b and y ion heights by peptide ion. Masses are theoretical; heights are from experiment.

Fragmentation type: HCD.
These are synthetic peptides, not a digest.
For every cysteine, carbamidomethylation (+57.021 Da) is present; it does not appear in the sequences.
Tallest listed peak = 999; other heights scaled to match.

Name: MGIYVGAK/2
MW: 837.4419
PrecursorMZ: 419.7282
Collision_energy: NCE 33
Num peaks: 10
147.113 404 y1
189.069 295 b2
218.150 179 y2
275.171 895 y3
302.153 85 b3
374.240 626 y4
537.303 744 y5
621.307 9 b6
650.387 195 y6
707.409 999 y7

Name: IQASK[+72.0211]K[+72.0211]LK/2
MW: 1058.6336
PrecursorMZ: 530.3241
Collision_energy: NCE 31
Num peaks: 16
147.113 141 y1
242.150 359 b2
260.197 73 y2
313.187 63 b3
330.718 12 y4²⁺
374.234 54 y5²⁺
400.219 18 b4
409.753 16 y6²⁺
457.271 12 b7²⁺
460.313 102 y3
473.782 36 y7²⁺
600.335 6 b5
660.429 73 y4
747.461 245 y5
818.498 999 y6
946.557 110 y7

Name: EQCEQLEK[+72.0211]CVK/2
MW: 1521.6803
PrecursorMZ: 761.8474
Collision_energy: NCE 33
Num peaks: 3
147.113 720 y1
246.181 400 y2
258.108 999 b2

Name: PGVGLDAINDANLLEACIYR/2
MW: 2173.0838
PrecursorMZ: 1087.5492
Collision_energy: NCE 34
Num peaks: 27
155.081 620 b2
175.119 505 y1
254.150 335 b3
311.171 436 b4
338.182 173 y2
424.255 375 b5
451.266 120 y3
539.282 534 b6
610.320 252 b7
611.297 105 y4
682.334 449 y5
723.404 192 b8
811.377 269 y6
837.446 83 b9
924.461 426 y7
952.473 85 b10
1037.545 327 y8
1137.553 67 b12
1151.588 350 y9
1222.625 868 y10
1250.638 66 b13
1337.652 362 y11
1451.695 999 y12
1564.779 474 y13
1635.816 534 y14
1750.843 314 y15
1920.948 120 y17

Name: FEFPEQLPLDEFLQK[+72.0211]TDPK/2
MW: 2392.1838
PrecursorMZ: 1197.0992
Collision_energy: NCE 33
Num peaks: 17
147.113 160 y1
244.166 999 y2
277.118 577 b2
359.193 89 y3
424.187 108 b3
460.240 70 y4
521.239 47 b4
660.356 218 y5
778.341 62 b6
788.415 131 y6
891.425 86 b7
901.499 123 y7
1048.567 71 y8
1177.610 81 y9
1292.637 92 y10
1502.774 460 y12
1615.858 83 y13

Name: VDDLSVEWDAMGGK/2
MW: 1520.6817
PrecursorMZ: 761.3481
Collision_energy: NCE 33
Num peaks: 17
147.113 157 y1
204.134 75 y2
215.103 166 b2
261.156 253 y3
330.130 999 b3
392.196 296 y4
443.214 62 b4
463.233 315 y5
530.246 62 b5
578.260 261 y6
764.340 380 y7
893.382 553 y8
992.451 416 y9
1079.483 772 y10
1192.567 79 y11
1307.594 100 y12
1422.621 69 y13